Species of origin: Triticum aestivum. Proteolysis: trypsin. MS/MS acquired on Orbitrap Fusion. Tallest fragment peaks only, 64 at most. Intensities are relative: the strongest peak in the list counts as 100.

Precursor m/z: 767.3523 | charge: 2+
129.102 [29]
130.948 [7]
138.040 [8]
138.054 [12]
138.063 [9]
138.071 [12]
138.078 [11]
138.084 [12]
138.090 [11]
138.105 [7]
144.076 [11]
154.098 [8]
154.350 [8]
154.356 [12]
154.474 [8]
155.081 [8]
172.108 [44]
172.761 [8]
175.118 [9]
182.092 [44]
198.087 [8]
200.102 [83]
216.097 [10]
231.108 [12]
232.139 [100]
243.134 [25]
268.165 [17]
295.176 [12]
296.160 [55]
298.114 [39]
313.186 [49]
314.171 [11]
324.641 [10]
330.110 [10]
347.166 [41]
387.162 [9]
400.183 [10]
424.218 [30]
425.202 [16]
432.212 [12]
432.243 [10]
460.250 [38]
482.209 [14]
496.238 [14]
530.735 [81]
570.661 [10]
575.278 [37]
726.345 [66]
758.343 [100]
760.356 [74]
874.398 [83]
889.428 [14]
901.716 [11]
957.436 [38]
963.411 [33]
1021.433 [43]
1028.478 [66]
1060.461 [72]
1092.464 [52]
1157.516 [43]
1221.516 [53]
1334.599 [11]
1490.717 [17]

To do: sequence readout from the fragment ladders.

The precursor m/z of 767.3523 at charge 2+ translates to a neutral mass of 1532.690 Da.

y series, read from the C-terminus, starting from water plus a proton (19.018):
y1 175.118: +156.100 = R
y2 232.139: +57.021 = G
y3 347.166: +115.027 = D
y4 460.250: +113.084 = L/I
y5 575.278: +115.028 = D
y7 760.356: +185.078 = a gap (could be A + N, or G + Q, in either order)
y8 874.398: +114.042 = N
y9 1021.433: +147.035 = M(+15.99)
y10 1092.464: +71.031 = A
y11 1221.516: +129.052 = E
y12 1334.599: +113.083 = L/I
Step from the final y ion to the whole peptide (MH+): 199.10 = a gap (could be A + Q, in either order)

With a proton (1.007) as the starting point, the b ladder from the N-terminus reads:
b2 200.102: +199.095 = a gap (could be A + Q, in either order)
b3 313.186: +113.084 = L/I

From these steps alone: [gap 199.095]LEAM[Oxidation]N[gap 185.078]DLDGR. Mass does not tell L from I, so L stands for either.

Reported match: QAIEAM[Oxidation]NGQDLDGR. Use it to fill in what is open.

QA accounts for the 199.095 gap (calc. 199.096).
GQ accounts for the 185.078 gap (calc. 185.080).
Its calculated mass is 1532.689 Da, and the precursor gives 1532.690.

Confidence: firm
Ion assignments: 172.108 -> a_2, 175.118 -> y_1, 182.092 -> b_2-H2O, 200.102 -> b_2, 232.139 -> y_2, 243.134 -> internal-IE, 295.176 -> b_3-H2O, 296.160 -> b_3-NH3, 313.186 -> b_3, 314.171 -> internal-AIE, 347.166 -> y_3, 424.218 -> b_4-H2O, 425.202 -> b_4-NH3, 460.250 -> y_4, 496.238 -> b_5-NH3, 575.278 -> y_5, 758.343 -> p-H2O++, 760.356 -> y_7, 874.398 -> y_8, 957.436 -> y_9-CH4SO, 1021.433 -> y_9, 1028.478 -> y_10-CH4SO, 1092.464 -> y_10, 1157.516 -> y_11-CH4SO, 1221.516 -> y_11, 1334.599 -> y_12